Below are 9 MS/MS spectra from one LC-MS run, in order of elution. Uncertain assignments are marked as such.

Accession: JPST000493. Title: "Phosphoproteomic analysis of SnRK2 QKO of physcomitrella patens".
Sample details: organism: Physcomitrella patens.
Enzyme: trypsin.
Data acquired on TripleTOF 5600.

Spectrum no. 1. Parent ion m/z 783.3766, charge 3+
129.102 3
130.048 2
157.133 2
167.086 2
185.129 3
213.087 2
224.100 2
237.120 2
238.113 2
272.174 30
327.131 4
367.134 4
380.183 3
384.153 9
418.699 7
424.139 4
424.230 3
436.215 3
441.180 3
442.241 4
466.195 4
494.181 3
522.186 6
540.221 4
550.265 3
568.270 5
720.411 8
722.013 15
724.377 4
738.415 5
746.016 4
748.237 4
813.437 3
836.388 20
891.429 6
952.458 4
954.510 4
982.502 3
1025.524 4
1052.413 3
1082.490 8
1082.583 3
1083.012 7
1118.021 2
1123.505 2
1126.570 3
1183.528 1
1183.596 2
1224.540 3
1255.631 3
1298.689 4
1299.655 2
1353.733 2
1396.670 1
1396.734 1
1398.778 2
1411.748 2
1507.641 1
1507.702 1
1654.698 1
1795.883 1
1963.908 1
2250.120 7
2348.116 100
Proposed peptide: LAGPNDGVEVATTASEPAKTS[Phospho]PR
Certainty: very likely
Also possible: LAGPNDGVEVATTASEPAKT[Phospho]SPR (long shot)
The doubt is over which residue is modified.
Mods: phosphorylation on S21 | Calculated monoisotopic mass: 2347.1057 Da | Error: +1.0 ppm | Share of listed intensity explained: 35% | Precursor neutral mass: 2347.108 Da
Peak assignments for the first candidate: 157.133 a2, 185.129 b2, 272.174 y2, 327.131 internal PND, 418.699 y7++, 436.215 b5-NH3, 442.241 y4-H3PO4, 540.221 y4, 550.265 b6-H2O, 568.270 b6, 738.415 y7-H3PO4, 813.437 y16-H3PO4++, 836.388 y7, 952.458 b10, 954.510 y9-H3PO4, 1025.524 y10-H3PO4, 1082.490 y21++, 1118.021 y22++, 1123.505 y10, 1126.570 y11-H3PO4, 1224.540 y11, 1298.689 y13-H3PO4, 1396.670 y13

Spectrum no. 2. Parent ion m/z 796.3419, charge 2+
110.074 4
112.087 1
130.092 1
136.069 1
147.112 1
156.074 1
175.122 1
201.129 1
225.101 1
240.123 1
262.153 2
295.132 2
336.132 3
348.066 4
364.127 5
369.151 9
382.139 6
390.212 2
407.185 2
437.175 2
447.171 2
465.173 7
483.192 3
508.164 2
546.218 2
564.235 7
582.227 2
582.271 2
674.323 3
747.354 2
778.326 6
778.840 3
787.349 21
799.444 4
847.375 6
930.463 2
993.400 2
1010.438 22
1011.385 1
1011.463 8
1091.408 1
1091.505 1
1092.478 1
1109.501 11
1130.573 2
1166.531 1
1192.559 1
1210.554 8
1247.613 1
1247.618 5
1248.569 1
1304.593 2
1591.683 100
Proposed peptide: EDHTVYTY[Phospho]IQSR
Certainty: near certain
Also possible: nothing close
Mods: phosphorylation on Y8 | Calculated monoisotopic mass: 1590.6716 Da | Error: -1.4 ppm | Share of listed intensity explained: 73% | Precursor neutral mass: 1590.669 Da
Peak assignments: 110.074 imm H, 112.087 imm R-NH3, 175.122 y1, 262.153 y2, 364.127 b3-H2O, 382.139 b3, 390.212 y3, 465.173 b4-H2O, 483.192 b4, 564.235 b5-H2O, 674.323 y10++, 747.354 precursor-H3PO4++, 787.349 precursor-H2O++, 847.375 y6, 993.400 y7-NH3, 1010.438 y7, 1091.505 y8-H2O, 1092.478 y8-NH3, 1109.501 y8, 1192.559 y9-H2O, 1210.554 y9, 1591.683 precursor

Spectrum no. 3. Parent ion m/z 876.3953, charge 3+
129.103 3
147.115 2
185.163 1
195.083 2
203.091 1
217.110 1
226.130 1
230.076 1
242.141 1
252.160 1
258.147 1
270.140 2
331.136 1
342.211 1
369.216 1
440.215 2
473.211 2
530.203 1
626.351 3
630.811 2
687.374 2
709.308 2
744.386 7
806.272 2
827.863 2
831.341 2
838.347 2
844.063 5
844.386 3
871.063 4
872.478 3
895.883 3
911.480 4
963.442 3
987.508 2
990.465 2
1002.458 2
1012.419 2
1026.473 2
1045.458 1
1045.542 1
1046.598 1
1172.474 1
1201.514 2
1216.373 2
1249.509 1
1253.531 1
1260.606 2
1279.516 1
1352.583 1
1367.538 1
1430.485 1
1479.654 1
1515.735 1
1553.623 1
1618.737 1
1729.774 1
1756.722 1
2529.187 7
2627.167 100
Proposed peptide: KES[Phospho]ISVLGDENDTDGDKGPSENLK
Certainty: toss-up
Also possible: KESIS[Phospho]VLGDENDTDGDKGPSENLK (toss-up)
The doubt is over which residue is modified.
Precursor neutral mass: 2626.164 Da
Peak assignments for the first candidate: 129.103 y1-H2O, 147.115 y1, 258.147 b2, 626.351 b6-H3PO4, 630.811 y12++, 687.374 y6, 744.386 y7, 872.478 y8, 895.883 y17++, 911.480 b9-H3PO4, 987.508 y9, 1260.606 y12, 1618.737 y15, 2627.167 precursor

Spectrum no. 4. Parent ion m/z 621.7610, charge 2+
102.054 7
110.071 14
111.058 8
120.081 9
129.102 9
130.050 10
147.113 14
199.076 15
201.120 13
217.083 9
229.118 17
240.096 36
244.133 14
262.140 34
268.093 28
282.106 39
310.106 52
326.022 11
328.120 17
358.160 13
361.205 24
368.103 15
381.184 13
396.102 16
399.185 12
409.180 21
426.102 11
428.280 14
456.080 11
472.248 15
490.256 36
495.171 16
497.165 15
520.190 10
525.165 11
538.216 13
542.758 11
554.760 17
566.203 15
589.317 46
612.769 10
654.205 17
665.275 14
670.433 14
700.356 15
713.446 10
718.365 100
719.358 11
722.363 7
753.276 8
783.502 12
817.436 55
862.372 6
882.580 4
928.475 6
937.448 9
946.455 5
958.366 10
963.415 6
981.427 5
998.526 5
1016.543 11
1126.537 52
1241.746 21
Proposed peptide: [Acetyl]-SS[Phospho]EVEVEVDK
Certainty: likely
Also possible: [Acetyl]-S[Phospho]SEVEVEVDK (long shot)
The doubt is over which residue is modified.
Precursor neutral mass: 1241.507 Da
Peak assignments for the first candidate: 102.054 a1, 129.102 y1-H2O, 130.050 b1, 147.113 y1, 244.133 y2-H2O, 262.140 y2, 328.120 b3-H3PO4, 358.160 internal EVE, 361.205 y3, 472.248 y4-H2O, 490.256 y4, 497.165 a4, 525.165 b4, 589.317 y5, 654.205 b5, 700.356 y6-H2O, 718.365 y6, 753.276 b6, 817.436 y7, 928.475 y8-H2O, 946.455 y8

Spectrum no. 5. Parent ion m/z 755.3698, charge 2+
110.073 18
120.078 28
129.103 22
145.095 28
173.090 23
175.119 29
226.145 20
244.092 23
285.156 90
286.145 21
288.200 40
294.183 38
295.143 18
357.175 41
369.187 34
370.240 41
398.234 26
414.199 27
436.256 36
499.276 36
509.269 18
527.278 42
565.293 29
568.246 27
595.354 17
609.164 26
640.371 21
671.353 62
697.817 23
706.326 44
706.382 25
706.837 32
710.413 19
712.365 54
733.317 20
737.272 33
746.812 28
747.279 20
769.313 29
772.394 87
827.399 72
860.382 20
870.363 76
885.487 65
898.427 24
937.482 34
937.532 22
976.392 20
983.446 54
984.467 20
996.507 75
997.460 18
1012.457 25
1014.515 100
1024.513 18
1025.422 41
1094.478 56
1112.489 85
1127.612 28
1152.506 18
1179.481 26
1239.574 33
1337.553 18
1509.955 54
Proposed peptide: LGNIELTNS[Phospho]AELR
Certainty: near certain
Also possible: nothing close
Mods: phosphorylation on S9 | Calculated monoisotopic mass: 1508.7236 Da | Error: +1.0 ppm | Share of listed intensity explained: 44% | Precursor neutral mass: 1508.725 Da
Peak assignments: 175.119 y1, 285.156 b3, 288.200 y2, 357.175 internal NIE, 370.240 a4, 398.234 b4, 509.269 b5-H2O, 527.278 b5, 640.371 b6, 671.353 y6-H3PO4, 706.382 precursor-H3PO4++, 769.313 y6, 772.394 y7-H3PO4, 870.363 y7, 885.487 y8-H3PO4, 983.446 y8, 1014.515 y9-H3PO4, 1094.478 y9-H2O, 1112.489 y9, 1127.612 y10-H3PO4

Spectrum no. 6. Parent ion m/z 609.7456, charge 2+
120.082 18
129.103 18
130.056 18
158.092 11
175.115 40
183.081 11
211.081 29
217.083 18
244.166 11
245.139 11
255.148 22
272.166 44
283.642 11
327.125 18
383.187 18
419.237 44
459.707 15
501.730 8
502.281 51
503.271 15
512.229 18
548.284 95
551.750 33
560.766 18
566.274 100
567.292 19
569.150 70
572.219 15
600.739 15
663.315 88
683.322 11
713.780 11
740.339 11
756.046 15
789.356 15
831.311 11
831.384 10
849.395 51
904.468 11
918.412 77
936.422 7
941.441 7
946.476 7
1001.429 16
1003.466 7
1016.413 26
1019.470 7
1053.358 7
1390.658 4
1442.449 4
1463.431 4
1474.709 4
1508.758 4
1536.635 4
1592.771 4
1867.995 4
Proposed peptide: TTS[Phospho]WDEFPR
Certainty: likely
Also possible: TT[Phospho]SWDEFPR (long shot); T[Phospho]TSWDEFPR (long shot)
The doubt is over which residue is modified.
Precursor neutral mass: 1217.477 Da
Peak assignments for the first candidate: 120.082 imm F, 158.092 y1-NH3, 175.115 y1, 255.148 y2-NH3, 419.237 y3, 459.707 y7-H3PO4++, 548.284 y4, 560.766 precursor-H3PO4++, 600.739 precursor-H2O++, 663.315 y5, 831.384 y6-H2O, 849.395 y6, 918.412 y7-H3PO4, 1019.470 y8-H3PO4

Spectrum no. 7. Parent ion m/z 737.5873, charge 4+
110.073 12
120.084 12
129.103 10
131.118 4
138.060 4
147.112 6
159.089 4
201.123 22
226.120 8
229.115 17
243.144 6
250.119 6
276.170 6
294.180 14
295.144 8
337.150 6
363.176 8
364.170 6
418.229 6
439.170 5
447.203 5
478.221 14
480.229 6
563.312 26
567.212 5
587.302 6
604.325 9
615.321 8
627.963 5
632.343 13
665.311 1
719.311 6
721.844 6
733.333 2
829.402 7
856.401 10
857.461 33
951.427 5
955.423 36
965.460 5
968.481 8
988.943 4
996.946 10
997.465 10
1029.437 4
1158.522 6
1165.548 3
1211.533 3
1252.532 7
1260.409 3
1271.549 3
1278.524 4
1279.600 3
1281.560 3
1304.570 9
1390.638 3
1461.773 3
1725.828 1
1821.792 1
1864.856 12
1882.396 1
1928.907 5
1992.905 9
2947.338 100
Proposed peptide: DLAM[Oxidation]NKFDWDHPQHLQPQS[Phospho]PTAFK
Certainty: very likely
Also possible: nothing close
Mods: oxidation on M4 and phosphorylation on S19 | Calculated monoisotopic mass: 2946.3160 Da | Error: +1.4 ppm | Share of listed intensity explained: 48% | Precursor neutral mass: 2946.320 Da
Peak assignments: 110.073 imm H, 129.103 y1-H2O, 147.112 y1, 201.123 a2, 226.120 internal PQ, 229.115 b2, 243.144 internal NK, 276.170 y2-H2O, 294.180 y2, 363.176 internal HPQ, 439.170 internal WDH, 478.221 y8++, 563.312 y5, 632.343 y6-H3PO4, 733.333 precursor-NH3++++, 857.461 y8-H3PO4, 951.427 b8, 955.423 y8, 996.946 b16++, 1252.532 b10, 1864.856 b15, 1928.907 b16-CH4SO, 1992.905 b16

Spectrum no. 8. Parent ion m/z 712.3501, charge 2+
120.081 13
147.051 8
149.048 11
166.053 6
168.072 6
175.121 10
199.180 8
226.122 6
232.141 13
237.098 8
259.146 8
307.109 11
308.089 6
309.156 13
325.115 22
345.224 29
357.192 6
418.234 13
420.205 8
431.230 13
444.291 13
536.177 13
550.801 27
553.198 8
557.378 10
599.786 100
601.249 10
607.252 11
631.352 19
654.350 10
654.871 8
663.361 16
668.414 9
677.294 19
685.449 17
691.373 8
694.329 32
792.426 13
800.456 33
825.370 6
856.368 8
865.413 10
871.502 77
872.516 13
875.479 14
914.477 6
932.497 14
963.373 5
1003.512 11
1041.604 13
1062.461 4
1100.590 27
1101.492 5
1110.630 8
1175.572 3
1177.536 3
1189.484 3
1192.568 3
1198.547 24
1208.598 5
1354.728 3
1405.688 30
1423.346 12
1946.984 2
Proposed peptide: QSS[Phospho]GLADQLVLGR
Certainty: very likely
Also possible: nothing close
Mods: phosphorylation on S3 | Calculated monoisotopic mass: 1422.6868 Da | Error: -0.8 ppm | Share of listed intensity explained: 31% | Precursor neutral mass: 1422.686 Da
Peak assignments: 175.121 y1, 232.141 y2, 345.224 y3, 444.291 y4, 536.177 b5-NH3, 553.198 b5, 557.378 y5, 663.361 precursor-H3PO4++, 668.414 y6-NH3, 685.449 y6, 800.456 y7, 871.502 y8, 963.373 b9-NH3, 1041.604 y10, 1062.461 b10-NH3, 1110.630 y11-H3PO4, 1192.568 b11, 1208.598 y11

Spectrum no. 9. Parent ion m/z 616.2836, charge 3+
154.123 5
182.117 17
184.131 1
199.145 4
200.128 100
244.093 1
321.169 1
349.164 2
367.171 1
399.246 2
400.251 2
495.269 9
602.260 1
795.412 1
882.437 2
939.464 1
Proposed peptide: TSDQLVS[Phospho]PGSGSGVPGGHK
Certainty: very likely
Also possible: nothing close
Mods: phosphorylation on S7 | Calculated monoisotopic mass: 1845.8258 Da | Error: +1.7 ppm | Share of listed intensity explained: 9% | Precursor neutral mass: 1845.829 Da
Peak assignments: 495.269 y5, 602.260 y13++, 795.412 y9, 882.437 y10, 939.464 y11